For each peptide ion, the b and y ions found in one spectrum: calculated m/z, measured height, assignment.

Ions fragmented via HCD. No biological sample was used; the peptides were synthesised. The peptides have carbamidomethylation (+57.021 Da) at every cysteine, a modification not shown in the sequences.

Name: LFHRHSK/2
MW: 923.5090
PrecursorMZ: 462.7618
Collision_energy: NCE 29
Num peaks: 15
147.113 15 y1
234.145 19 y2
261.160 12 b2
332.686 100 y5++
346.193 3 b5++
371.204 9 y3
389.709 16 b6++
398.219 12 b3
406.220 69 y6++
527.305 23 y4
554.320 18 b4
664.364 84 y5
691.379 20 b5
778.411 12 b6
811.432 18 y6

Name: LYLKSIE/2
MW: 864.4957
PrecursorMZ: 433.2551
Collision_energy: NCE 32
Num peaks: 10
148.060 57 y1
261.145 8 y2
277.155 43 b2
348.177 12 y3
390.239 4 b3
476.271 82 y4
518.334 2 b4
589.356 100 y5
605.366 24 b5
752.419 33 y6

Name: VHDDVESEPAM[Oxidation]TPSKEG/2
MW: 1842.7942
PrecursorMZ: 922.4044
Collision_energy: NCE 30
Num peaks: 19
237.135 100 b2
333.177 10 y3
352.162 30 b3
467.188 39 b4
517.262 63 y5
566.257 39 b5
618.309 17 y6
695.299 33 b6
765.345 10 y7
782.332 11 b7
872.870 62 y16++
884.888 9 b16++
911.374 60 b8
933.435 64 y9
1062.477 13 y10
1149.509 21 y11
1278.552 33 y12
1327.547 11 b12
1607.674 27 y15

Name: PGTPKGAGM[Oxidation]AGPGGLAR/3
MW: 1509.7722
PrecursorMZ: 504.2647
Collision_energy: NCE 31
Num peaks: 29
155.081 20 b2
175.119 6 y1
246.156 4 y2
256.129 18 b3
285.672 48 y6++
305.171 2 b7++
314.182 8 y7++
353.182 2 b4
359.240 2 y3
407.200 10 b9++
416.262 9 y4
442.718 6 b10++
471.229 3 b11++
473.283 35 y5
538.298 2 b6
570.336 100 y6
579.806 4 y13++
609.336 3 b7
627.357 45 y7
628.332 39 y14++
666.357 10 b8
678.856 6 y15++
698.394 31 y8
707.367 14 y16++
813.392 5 b9
884.429 3 b10
902.451 3 y10
941.451 6 b11
1030.510 7 y12

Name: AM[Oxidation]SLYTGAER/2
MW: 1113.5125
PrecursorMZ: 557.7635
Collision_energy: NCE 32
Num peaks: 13
175.119 10 y1
219.080 37 b2
304.162 2 y2
306.112 20 b3
348.669 1 y6++
375.199 2 y3
419.196 2 b4
432.220 18 y4
522.245 2 y9++
533.268 39 y5
696.331 73 y6
809.415 22 y7
896.447 100 y8

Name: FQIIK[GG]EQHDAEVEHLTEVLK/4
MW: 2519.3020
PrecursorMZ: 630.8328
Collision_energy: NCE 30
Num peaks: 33
147.113 20 y1
260.197 8 y2
276.134 63 b2
359.265 4 y3
389.218 8 b3
420.253 8 y7++
484.774 2 y8++
488.308 2 y4
502.302 1 b4
507.263 3 y13+++
534.308 4 y9++
589.356 10 y5
592.964 2 y15+++
598.830 4 y10++
606.964 2 b14+++
634.348 8 y11++
673.676 36 y16+++
691.862 7 y12++
702.440 10 y6
711.371 69 y17+++
721.355 3 b17+++
749.066 100 y18+++
754.378 2 b18+++
760.391 11 y13++
791.752 3 y19+++
792.073 4 b19+++
824.420 5 y14++
841.413 4 b13++
888.942 12 y15++
968.541 6 y8
1010.011 20 y16++
1066.553 5 y17++
1131.063 2 b18++